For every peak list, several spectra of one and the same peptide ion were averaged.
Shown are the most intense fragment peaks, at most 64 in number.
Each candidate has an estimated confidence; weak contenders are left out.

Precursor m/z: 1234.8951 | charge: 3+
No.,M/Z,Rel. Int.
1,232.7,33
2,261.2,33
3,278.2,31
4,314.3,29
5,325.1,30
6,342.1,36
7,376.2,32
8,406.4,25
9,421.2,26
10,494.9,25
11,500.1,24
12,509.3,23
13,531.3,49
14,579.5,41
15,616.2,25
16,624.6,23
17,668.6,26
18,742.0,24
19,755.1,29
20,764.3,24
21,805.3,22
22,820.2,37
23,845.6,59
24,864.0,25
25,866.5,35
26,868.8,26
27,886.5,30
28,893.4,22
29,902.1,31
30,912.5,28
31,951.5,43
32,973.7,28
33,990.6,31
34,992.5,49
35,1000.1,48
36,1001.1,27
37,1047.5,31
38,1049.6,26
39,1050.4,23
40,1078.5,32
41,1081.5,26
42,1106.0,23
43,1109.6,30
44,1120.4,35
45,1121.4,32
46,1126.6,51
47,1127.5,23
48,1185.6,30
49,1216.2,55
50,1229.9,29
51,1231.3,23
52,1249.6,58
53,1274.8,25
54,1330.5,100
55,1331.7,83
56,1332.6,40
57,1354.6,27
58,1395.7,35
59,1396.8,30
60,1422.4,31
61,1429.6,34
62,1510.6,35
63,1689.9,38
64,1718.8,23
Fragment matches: 376.2 b7^2 | 531.3 y4 | 845.6 y14^2 | 866.5 y7 | 992.5 b9 | 1049.6 b10 | 1109.6 y9-NH3 | 1120.4 b11 | 1126.6 y9 | 1127.5 y9 13C | 1330.5 y11 | 1331.7 y11 13C | 1395.7 b14 | 1396.8 b14 13C | 1429.6 y12 | 1689.9 y14
Leading candidate: N[Deamidated]GPTHENQLGAGAFGGYQVNPYVGFEMGYDWLGR [moderate]; alternatively NGPTHEN[Deamidated]QLGAGAFGGYQVNPYVGFEMGYDWLGR [very low]
Too few site-determining ions to place the modification firmly.
Protein: Outer membrane protein A (ompA, P0A910) | Location: 48-81

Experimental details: The material is from Escherichia coli. Fragmentation: HCD. Low-resolution MS/MS; allow 0.5 m/z on fragment masses.